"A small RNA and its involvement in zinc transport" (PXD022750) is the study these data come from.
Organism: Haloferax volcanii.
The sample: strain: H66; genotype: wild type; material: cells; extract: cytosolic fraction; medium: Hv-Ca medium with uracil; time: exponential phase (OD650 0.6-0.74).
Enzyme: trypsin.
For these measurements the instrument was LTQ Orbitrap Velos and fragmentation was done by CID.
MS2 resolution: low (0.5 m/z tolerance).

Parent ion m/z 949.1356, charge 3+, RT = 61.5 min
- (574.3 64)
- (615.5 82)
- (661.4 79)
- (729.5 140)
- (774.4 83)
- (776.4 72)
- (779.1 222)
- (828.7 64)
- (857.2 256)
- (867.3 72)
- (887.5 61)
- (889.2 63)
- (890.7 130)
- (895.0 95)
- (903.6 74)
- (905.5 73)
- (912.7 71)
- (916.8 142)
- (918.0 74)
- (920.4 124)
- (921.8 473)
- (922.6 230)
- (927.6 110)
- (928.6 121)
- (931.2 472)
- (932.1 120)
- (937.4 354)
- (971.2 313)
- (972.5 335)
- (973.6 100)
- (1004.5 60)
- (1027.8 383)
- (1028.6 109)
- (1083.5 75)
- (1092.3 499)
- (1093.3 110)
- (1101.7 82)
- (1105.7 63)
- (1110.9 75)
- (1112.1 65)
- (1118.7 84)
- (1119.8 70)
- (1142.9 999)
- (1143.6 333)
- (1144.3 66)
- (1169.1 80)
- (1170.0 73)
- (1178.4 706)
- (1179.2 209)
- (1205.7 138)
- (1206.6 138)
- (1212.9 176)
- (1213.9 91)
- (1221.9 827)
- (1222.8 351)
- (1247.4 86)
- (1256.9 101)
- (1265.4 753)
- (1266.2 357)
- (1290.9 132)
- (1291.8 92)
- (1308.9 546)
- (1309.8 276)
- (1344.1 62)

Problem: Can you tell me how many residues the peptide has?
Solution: The peptide is 27 residues long.

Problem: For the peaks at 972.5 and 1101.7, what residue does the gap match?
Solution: The gap equals 129.2 and corresponds to glutamate (E), which has a residue mass of 129.0.

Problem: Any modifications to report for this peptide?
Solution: Yes, namely oxidation on M25.

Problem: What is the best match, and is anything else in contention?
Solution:
1. TGASSSATELVEGVVLDKEPVNENM[Oxidation]PR, probability 99%

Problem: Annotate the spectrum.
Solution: {"y10^2+": 615.5, "y12^2+": 729.5, "b9-18": 774.4, "y6": 776.4, "y13^2+": 779.1, "y14^2+": 828.7, "y15^2+": 857.2, "b10-18": 887.5, "b10": 905.5, "y16-18^2+": 912.7, "y16^2+": 921.8, "b19-18^2+": 928.6, "b19^2+": 937.4, "y17^2+": 971.2, "y8": 972.5, "y8 13C": 973.6, "b11": 1004.5, "y18^2+": 1027.8, "y19^2+": 1092.3, "y9": 1101.7, "y20^2+": 1142.9, "y21-18^2+": 1169.1, "y21^2+": 1178.4, "y22^2+": 1221.9, "y23^2+": 1265.4, "y24^2+": 1308.9, "y25^2+": 1344.1}

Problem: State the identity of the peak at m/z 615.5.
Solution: Peak m/z 615.5 -> y10^2+: the last 10 residues (KEPVNENMPR), charge 2+.